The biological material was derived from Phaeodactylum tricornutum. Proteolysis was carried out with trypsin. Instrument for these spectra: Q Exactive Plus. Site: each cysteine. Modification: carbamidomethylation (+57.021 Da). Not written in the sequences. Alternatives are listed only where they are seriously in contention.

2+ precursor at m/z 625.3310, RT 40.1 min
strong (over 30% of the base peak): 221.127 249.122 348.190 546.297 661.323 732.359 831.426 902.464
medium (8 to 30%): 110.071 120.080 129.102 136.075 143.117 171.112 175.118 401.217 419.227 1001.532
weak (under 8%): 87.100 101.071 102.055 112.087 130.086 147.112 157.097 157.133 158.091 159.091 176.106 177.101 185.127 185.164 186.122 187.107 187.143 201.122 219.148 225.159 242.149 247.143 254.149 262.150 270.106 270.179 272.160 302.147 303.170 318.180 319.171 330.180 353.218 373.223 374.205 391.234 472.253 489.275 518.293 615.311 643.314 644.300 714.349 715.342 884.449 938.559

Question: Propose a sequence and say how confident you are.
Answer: {"TFVAVAN(deam)GGIGSR": "firm, 99%"}

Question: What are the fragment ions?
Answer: 221.127: a2; 249.122: b2; 732.359: y8; 546.297: y6; 902.464: y10; 661.323: y7; 348.190: b3; 831.426: y9; 120.080: F immonium; 419.227: b4; 1001.532: y11; 171.112: int. VA; 143.117: int. VA-CO; 175.118: y1; 401.217: b4-H2O; 302.147: y3-NH3; 319.171: y3; 247.143: int. FV; 270.179: int. VAV; 330.180: b3-H2O; 644.300: y7-NH3; 219.148: int. FV-CO; 318.180: int. FVA; 489.275: y5; 643.314: y7-H2O; 242.149: int. AVA; 714.349: y8-H2O; 391.234: a4; 158.091: y1-NH3; 112.087: R-NH3 immonium; 262.150: y2; 518.293: b5; 884.449: y10-H2O; 472.253: y5-NH3

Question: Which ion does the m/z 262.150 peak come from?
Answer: Peak m/z 262.150 -> y2: the last 2 residues (SR), charge 1+.

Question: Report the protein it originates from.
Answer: Uncharacterized protein (PTTT1_LOCUS32591, A0A8J9X8S0), residues 112 to 124.

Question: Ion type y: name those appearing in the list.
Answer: y1, y2, y3, y5, y6, y7, y8, y9, y10 and y11.